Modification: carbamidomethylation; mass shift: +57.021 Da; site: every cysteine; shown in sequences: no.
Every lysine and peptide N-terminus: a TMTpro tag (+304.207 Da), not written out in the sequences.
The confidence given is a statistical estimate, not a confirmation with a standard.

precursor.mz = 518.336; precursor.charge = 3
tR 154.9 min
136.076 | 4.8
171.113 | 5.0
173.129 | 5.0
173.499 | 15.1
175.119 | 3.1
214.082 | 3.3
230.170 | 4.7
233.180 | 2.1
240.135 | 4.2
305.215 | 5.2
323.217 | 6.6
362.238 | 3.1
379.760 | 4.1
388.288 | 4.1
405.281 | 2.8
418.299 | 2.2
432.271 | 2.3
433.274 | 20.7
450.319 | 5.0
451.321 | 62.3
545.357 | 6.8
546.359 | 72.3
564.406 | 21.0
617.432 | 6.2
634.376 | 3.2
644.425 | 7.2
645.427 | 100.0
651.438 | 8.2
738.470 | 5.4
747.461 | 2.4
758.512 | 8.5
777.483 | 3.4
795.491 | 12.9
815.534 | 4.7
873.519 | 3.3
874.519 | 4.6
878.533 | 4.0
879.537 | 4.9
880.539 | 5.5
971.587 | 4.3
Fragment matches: 451.32 y1, 564.41 y2, 651.44 y3, 738.47 y4, 795.49 y5, 362.24 b1, 433.27 b2, 546.36 b3, 645.43 b4, 758.51 b5, 815.53 b6, 777.48 y5-H2O, 971.59 b8-H2O, 405.28 a2, 617.43 a4, 171.11 int LG, 305.22 tag ion
Peptide: GALVLGSSLK (prob. 99%)
Mods: only the fixed ones; Theoretical neutral mass: 1551.9845 Da; Matched intensity: 76%; Protein match: Glycogenin-1 (Gyg1, Q9R062); Position in protein: 18-27; Observed mass: 1551.986 Da; Order not shown by the fragments: none

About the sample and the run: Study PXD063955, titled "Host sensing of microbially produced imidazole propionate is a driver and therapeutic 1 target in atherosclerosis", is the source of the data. The analysed material came from Mus musculus. Cells lysed in 2% SDS/TCEP buffer with protease and phosphatase inhibitors, boiled, clarified; protein digested and analysed by LC-MS/MS on an Orbitrap Fusion, likely isobaric-labelled multiplexes with peptide fractions. For digestion, trypsin was used. Fragmentation: HCD; instrument: Orbitrap Fusion.